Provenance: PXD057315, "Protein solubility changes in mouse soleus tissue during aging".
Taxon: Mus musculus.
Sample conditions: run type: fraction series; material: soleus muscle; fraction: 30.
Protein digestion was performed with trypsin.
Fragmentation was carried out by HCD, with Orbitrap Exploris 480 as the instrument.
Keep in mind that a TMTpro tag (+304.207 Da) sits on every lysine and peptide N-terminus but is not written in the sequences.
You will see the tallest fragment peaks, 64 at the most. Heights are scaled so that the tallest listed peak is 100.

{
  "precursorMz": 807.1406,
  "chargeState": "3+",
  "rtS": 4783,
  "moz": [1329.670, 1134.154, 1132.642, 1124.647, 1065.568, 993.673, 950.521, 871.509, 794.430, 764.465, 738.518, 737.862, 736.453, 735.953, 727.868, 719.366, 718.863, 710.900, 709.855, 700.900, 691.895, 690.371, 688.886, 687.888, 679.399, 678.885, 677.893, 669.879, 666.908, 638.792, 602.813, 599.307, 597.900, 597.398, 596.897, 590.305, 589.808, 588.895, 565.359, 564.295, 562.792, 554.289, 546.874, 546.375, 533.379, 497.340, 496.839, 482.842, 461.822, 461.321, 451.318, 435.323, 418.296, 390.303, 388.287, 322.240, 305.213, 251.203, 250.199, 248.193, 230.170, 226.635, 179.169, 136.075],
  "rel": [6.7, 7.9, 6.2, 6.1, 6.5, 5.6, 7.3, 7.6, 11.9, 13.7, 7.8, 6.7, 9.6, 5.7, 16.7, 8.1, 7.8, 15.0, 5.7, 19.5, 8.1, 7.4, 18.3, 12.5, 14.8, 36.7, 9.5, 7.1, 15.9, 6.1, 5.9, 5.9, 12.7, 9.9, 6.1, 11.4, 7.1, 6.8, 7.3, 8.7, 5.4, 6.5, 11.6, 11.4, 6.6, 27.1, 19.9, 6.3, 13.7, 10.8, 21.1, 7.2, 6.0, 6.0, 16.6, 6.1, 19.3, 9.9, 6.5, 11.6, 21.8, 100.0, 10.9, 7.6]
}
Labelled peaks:
136.075: immonium Y
305.213: whole tag
451.318: y1
461.321: b3^2+
496.839: b4^2+
546.375: b5^2+
546.874: b5^2+ isotope
565.359: y2
596.897: b6^2+
679.399: y3
794.430: y4
950.521: y6
Best hit: KLAAVTYNGVDNNK
Match probability: 99%
Also possible: none
Modifications: only the fixed ones
Elemental formula: C89[13C]21H182N22[15N]6O31
Precursor mass error: -2.2 ppm
Bonds covered: 9 of 13
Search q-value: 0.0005
Protein's organism: Mus musculus
Measured neutral mass: 2418.400 Da
Stretches of unproven order: K1-A3, Y7-N8, G9-V10